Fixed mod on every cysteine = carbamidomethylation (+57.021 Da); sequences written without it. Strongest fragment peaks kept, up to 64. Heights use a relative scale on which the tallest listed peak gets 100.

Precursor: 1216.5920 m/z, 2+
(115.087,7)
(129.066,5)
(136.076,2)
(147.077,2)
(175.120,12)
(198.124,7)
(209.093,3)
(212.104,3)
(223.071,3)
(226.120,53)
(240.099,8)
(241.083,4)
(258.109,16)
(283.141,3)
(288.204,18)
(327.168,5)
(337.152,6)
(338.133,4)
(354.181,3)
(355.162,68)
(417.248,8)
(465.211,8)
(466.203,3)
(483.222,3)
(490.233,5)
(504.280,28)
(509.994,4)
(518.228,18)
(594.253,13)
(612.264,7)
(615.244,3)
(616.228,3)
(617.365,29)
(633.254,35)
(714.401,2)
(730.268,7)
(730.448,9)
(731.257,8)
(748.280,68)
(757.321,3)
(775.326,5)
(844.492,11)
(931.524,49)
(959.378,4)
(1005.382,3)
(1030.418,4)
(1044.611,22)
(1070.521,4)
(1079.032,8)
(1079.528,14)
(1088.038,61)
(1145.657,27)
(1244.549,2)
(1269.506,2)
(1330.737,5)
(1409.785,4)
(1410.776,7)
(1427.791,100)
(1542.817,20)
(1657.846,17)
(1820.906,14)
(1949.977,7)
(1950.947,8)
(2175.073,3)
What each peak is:
175.120,y1
288.204,y2
417.248,y3
504.280,y4
617.365,y5
730.448,y6
844.492,y7
931.524,y8
1044.611,y9
1145.657,y10
1330.737,y12
1427.791,y13
714.401,y13^2
1542.817,y14
1657.846,y15
1820.906,y16
2175.073,y19
1088.038,y19^2
258.109,b2
355.162,b3
483.222,b4
612.264,b5
775.326,b6
1005.382,b8
1409.785,y13-18
1410.776,y13-17
1079.032,y19-18^2
1079.528,y19-17^2
240.099,b2-18
241.083,b2-17
337.152,b3-18
338.133,b3-17
465.211,b4-18
594.253,b5-18
757.321,b6-18
1269.506,b11-18
327.168,a3
198.124,internal QP-28
212.104,internal PN
226.120,internal QP
283.141,internal PNA
354.181,internal QPQ
518.228,internal PQEY
633.254,internal PQEYD
748.280,internal PQEYDD
136.076,imm. Y
Candidate: EQPQEYDDPNATISNILSELR (confidence 99%)
Elemental formula: C103H162N28O40
Backbone bonds with an ion: 18 of 20
Neutral mass: 2431.169 Da
Order not fixed by the main ion series: E1-Q2, N10-A11

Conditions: Taxonomy: Homo sapiens. Peptide fragmentation: HCD.